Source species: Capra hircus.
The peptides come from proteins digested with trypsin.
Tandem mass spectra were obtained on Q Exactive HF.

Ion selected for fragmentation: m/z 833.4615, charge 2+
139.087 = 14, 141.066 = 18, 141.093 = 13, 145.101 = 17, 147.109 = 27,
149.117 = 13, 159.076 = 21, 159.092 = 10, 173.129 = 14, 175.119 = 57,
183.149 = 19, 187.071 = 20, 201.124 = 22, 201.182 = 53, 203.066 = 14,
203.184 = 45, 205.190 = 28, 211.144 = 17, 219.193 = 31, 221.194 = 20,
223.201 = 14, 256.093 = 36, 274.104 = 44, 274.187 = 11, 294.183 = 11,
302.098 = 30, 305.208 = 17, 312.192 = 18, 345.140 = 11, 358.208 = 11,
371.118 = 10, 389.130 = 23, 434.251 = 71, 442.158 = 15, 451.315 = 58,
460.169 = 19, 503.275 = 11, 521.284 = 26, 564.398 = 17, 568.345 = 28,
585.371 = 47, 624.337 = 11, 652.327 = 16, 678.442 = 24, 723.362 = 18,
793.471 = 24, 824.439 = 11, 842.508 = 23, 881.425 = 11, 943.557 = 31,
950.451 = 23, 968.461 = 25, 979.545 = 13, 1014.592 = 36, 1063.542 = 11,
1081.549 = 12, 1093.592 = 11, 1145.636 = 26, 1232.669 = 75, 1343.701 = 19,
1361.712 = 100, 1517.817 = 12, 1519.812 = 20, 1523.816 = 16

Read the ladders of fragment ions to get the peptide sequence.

From precursor m/z 833.4615 and charge 2+, the neutral mass comes to 1664.908 Da.

Here is the y series, read from the C-terminus and starting from water plus a proton (19.018):
y1 175.119: +156.101 = R
y2 274.187: +99.068 = V
y? 585.371: +311.184 = unidentified residues
y? 842.508: +257.137 = possibly R + T
y? 943.557: +101.049 = T
y? 1014.592: +71.035 = A
y? 1145.636: +131.044 = M
y? 1232.669: +87.033 = S
What is left from the last y ion to MH+: 433.25 = E with the terminal +304.21

Here is the b series, read from the N-terminus and starting from a proton (1.007):
b1 434.251: +433.244 = E with the terminal +304.21
b2 521.284: +87.033 = S
b3 652.327: +131.043 = M
b4 723.362: +71.035 = A
b6 881.425: +158.063 = possibly A + S, or G + T
b7 968.461: +87.036 = S
b8 1081.549: +113.088 = L/I

Given the precursor mass, the b ion at 881.425 and the y ion at 842.508 break bonds that are 57.01 apart: G

That gives [iTRAQ8plex]-ESMATGSL(311.184 Da)VR; these steps do not settle the rest. I and L are not distinguished.

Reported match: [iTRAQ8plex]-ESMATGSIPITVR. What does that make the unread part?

The gap of 311.184 is PIT, calculated 311.185.
Whole peptide: calculated 1664.907 Da, measured 1664.908.

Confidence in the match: confident
Peaks accounted for: y1 (175.12) | y2 (274.19) | y5 (585.37) | y8 (842.51) | y9 (943.56) | y10 (1014.59) | y11 (1145.64) | y12 (1232.67) | b1 (434.25) | b2 (521.28) | b3 (652.33) | b4 (723.36) | b6 (881.43) | b7 (968.46) | b8 (1081.55) | y3-NH3 (358.21) | y5-NH3 (568.35) | b2-H2O (503.28) | b7-H2O (950.45) | b8-H2O (1063.54) | a3 (624.34) | int PIT-H2O (294.18) | int PIT (312.19)